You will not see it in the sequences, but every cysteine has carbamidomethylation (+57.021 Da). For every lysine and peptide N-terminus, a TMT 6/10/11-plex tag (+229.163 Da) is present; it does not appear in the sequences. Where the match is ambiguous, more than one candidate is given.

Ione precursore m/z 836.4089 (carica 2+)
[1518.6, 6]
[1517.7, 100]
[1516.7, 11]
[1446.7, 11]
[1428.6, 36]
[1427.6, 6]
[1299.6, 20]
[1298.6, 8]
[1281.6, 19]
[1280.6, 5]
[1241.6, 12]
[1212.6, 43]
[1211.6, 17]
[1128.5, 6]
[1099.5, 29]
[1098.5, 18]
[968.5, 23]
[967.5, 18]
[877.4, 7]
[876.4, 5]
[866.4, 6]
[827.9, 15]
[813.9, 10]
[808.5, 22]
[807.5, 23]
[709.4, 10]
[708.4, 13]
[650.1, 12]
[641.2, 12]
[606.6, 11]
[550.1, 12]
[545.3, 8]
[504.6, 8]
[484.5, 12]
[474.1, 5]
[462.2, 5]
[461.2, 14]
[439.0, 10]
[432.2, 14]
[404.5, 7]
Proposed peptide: SDIYVCMISFAH [almost certain]
Modifications: only the fixed ones
Theoretical neutral mass: 1670.7999 Da
Explained intensity: 31%
Bond coverage: 9 of 11
Organism: Homo sapiens
Neutral mass: 1670.803 Da
Specificity: one end was not made by the enzyme
Peak annotations:
[1518.6, 6] = unknown
[1517.7, 100] = unknown
[1516.7, 11] = b11
[1446.7, 11] = unknown
[1428.6, 36] = b10-NH3
[1427.6, 6] = b10-H2O
[1299.6, 20] = unknown
[1298.6, 8] = b9
[1281.6, 19] = unknown
[1280.6, 5] = b9-H2O
[1241.6, 12] = unknown
[1212.6, 43] = unknown
[1211.6, 17] = b8
[1128.5, 6] = unknown
[1099.5, 29] = unknown
[1098.5, 18] = b7
[968.5, 23] = unknown
[967.5, 18] = b6
[877.4, 7] = unknown
[876.4, 5] = unknown
[866.4, 6] = unknown
[827.9, 15] = unknown
[813.9, 10] = unknown
[808.5, 22] = unknown
[807.5, 23] = b5
[709.4, 10] = unknown
[708.4, 13] = b4
[650.1, 12] = unknown
[641.2, 12] = unknown
[606.6, 11] = unknown
[550.1, 12] = unknown
[545.3, 8] = b3
[504.6, 8] = unknown
[484.5, 12] = unknown
[474.1, 5] = unknown
[462.2, 5] = y4 isotope
[461.2, 14] = y4
[439.0, 10] = unknown
[432.2, 14] = b2
[404.5, 7] = unknown

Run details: The origin of the sample is Homo sapiens. Conditions of this sample: run type: fraction series; strain: Jurkat; material: cells; health: T-cell acute lymphoblastic leukemia cell line; time: 4 hours; tmt channels: vehicle (DMSO) x3, ALV1 1 µM, ALV2 1 µM; fraction: 2. Protease for the digest: trypsin. For these measurements the instrument was Orbitrap Fusion Lumos and fragmentation was done by CID. The fragment scans are low resolution (about ±0.5 m/z).